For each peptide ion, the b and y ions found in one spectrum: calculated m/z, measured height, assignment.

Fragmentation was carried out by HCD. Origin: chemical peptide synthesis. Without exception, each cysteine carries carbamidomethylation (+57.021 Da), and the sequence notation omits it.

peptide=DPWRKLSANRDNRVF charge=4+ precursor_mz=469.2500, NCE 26
554.6376:100 (y13+++)
539.7731:80 (y9++)
586.9885:31 (y14+++)
596.3151:25 (y10++)
492.6112:19 (y12+++)
398.7269:15 (b6++)
496.2570:11 (y8++)
166.0863:10 (y1+)
460.7385:9 (y7++)
342.1848:6 (b5++)
213.0870:6 (b2+)
397.8792:6 (y10+++)
535.2987:6 (y4+)
408.8914:5 (b10+++)
683.3624:4 (b5+)
447.2337:4 (b11+++)
660.3625:3 (y11++)
278.1373:2 (b4++)
537.2817:1 (b13+++)
650.3256:1 (y5+)
399.1663:1 (b3+)
570.3045:1 (b14+++)
442.2429:1 (b7++)
485.2480:1 (b12+++)
360.1844:1 (y9+++)
265.1547:1 (y2+)

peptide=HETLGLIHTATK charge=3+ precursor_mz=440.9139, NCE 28
651.3461:100 (b6+)
147.1128:92 (y1+)
557.3042:78 (y5+)
279.1557:70 (y5++)
420.2453:58 (y4+)
538.2620:51 (b5+)
537.2905:42 (b10++)
670.3882:41 (y6+)
335.6978:38 (y6++)
267.1088:37 (b2+)
764.4301:29 (b7+)
368.1565:20 (b3+)
326.1767:18 (b6++)

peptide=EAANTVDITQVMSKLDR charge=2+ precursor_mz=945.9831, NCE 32
1305.6831:100 (y11+)
1077.5721:97 (y9+)
1190.6561:44 (y10+)
749.3975:38 (y6+)
976.5244:33 (y8+)
1404.7516:30 (y12+)
848.4658:30 (y7+)
175.1190:29 (y1+)
810.4247:22 (y14++)
618.3569:20 (y5+)
487.2147:20 (b5+)
201.0870:17 (b2+)
701.3101:15 (b7+)
1505.7992:15 (y13+)
845.9432:15 (y15++)
403.2299:13 (y3+)
386.1670:7 (b4+)
702.8794:6 (y12++)
272.1241:6 (b3+)
753.4033:5 (y13++)
290.1459:5 (y2+)

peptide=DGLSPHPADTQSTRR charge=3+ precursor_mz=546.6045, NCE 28
633.3209:100 (y11++)
676.8369:53 (y12++)
516.2651:42 (y9++)
286.1397:18 (b3+)
374.7067:17 (y6++)
584.7945:10 (y10++)
373.1718:9 (b4+)
607.2834:8 (b6+)
890.4003:5 (b9+)
733.3790:5 (y13++)
173.0557:4 (b2+)
732.3473:3 (b14++)
467.7387:3 (y8++)
175.1190:3 (y1+)